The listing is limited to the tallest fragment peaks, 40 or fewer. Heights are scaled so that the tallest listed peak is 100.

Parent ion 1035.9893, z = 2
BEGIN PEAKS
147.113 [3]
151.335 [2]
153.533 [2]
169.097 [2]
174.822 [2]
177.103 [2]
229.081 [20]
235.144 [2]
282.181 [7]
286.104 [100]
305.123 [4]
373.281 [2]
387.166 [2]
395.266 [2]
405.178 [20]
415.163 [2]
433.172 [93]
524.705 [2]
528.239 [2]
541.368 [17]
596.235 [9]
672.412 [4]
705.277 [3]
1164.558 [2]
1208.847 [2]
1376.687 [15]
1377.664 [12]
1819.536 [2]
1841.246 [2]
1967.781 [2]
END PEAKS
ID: [Formyl]-EAGFYVPDTFEDMPALLK - 90%
Modifications: formylation on the N-terminus | Mass error: -0.7 ppm | Share of listed intensity explained: 88% | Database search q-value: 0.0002 | Protein match: ATP citrate synthase (acl1, A0A8S8ZNB4) | Organism: Sordaria macrospora
Peak labels: 147.113 y1+, 169.097 internal PA, 229.081 b2+, 282.181 internal PAL, 286.104 b3+, 373.281 y3+, 395.266 internal PALL, 405.178 a4+, 415.163 b4-H2O+, 433.172 b4+, 541.368 y5+, 596.235 b5+, 672.412 y6+, 705.277 internal PDTFED, 1376.687 y12+

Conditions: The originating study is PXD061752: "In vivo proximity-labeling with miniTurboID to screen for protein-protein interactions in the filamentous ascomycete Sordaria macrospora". The sample analysed here came from Sordaria macrospora. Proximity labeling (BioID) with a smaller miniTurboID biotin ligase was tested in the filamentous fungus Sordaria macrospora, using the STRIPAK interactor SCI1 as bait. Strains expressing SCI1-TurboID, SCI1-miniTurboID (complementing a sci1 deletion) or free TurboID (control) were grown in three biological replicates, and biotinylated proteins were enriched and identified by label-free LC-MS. Experimental condition: material: mycelium, biotin affinity-enriched proteins; medium: Biomalt maize medium. Proteins were proteolysed with trypsin. MS instrument: Q Exactive HF. The software merged each recognised isotope cluster into one peak at charge 1.